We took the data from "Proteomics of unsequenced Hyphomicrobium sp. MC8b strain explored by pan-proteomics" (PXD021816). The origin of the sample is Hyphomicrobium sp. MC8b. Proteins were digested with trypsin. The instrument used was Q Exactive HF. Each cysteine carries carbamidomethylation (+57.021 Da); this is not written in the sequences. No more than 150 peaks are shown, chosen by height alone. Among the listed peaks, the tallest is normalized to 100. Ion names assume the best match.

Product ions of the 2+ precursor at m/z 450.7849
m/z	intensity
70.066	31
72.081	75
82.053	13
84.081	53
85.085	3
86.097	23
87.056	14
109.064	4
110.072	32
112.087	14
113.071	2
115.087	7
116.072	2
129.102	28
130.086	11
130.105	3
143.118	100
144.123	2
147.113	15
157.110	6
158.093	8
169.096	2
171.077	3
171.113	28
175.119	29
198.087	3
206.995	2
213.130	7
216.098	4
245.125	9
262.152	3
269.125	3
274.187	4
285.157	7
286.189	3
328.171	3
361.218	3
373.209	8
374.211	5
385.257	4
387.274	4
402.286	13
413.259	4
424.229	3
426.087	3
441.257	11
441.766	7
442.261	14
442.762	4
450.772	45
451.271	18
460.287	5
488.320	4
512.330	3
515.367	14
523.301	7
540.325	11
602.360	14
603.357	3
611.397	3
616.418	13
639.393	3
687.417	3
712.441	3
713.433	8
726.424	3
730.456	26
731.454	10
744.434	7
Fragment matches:
  72.081 immonium V
  84.081 immonium K-NH3
  85.085 immonium K-NH3 M+1
  86.097 immonium L/I
  87.056 immonium N
  112.087 immonium R-NH3
  129.102 y1-H2O
  130.086 y1-NH3
  130.105 y1-H2O M+1
  143.118 a2
  144.123 a2 M+1
  147.113 y1
  171.113 b2
  198.087 int. NT-H2O
  216.098 int. NT
  285.157 b3
  286.189 y2-NH3
  385.257 y3-NH3
  402.286 y3
  515.367 y4
  616.418 y5
  712.441 y6-H2O
  713.433 y6-NH3
  730.456 y6
  731.454 y6 M+1
Best candidate: AVNTIVRK
Match confidence: 98%
Mods: none
Monoisotopic mass: 899.5553 Da
Explained intensity: 57%
Cleavages seen: 5 of 7
From protein: Large ribosomal subunit protein uL23 (rplW, N0B7F8)
Position in protein: 56-63
Observed mass: 899.555 Da
Likely interfering peptide: RGNIVVSR/2 at m/z 450.77, with y1 175.119, y2 262.152, b3 328.171, y3 361.218, b4 441.257, y4 460.287, b5 540.325, b6 639.393, y6 687.417, b7 726.424, y7 744.434